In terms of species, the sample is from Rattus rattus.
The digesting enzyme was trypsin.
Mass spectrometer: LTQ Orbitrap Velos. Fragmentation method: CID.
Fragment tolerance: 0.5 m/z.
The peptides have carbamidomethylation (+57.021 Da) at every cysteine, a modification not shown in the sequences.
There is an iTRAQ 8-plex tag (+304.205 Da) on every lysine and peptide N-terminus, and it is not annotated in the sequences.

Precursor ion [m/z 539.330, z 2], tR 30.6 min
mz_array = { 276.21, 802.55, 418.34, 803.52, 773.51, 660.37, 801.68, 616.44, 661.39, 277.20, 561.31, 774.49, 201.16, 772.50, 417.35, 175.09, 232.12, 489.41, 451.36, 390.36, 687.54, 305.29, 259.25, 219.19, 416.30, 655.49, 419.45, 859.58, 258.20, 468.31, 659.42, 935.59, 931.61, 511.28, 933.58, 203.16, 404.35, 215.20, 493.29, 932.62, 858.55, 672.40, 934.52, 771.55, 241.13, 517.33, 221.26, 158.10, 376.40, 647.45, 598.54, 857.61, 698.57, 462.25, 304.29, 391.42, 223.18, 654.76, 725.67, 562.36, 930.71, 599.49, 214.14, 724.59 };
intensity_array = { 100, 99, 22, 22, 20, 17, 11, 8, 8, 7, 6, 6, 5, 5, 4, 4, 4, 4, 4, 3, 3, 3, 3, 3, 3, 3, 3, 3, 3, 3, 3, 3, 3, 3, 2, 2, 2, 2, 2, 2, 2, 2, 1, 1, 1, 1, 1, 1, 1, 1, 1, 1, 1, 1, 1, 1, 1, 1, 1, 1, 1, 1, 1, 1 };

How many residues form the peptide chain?
It contains 7 residues.

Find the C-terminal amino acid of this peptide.
That is arginine (R).

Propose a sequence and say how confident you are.
LVVADTR
Chance of being right: 0.99

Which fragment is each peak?
276.21 = y2, 802.55 = b5, 418.34 = b1, 803.52 = b5+i, 660.37 = y6, 616.44 = b3, 661.39 = y6+i, 561.31 = y5, 175.09 = y1, 489.41 = a2, 390.36 = a1, 687.54 = b4, 259.25 = y2-NH3, 419.45 = b1+i, 258.20 = y2-H2O, 562.36 = y5+i

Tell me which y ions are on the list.
y1, y2, y5 and y6.

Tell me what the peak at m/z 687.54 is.
Identity of m/z 687.54: b4 - the first 4 residues (LVVA), charge 1+.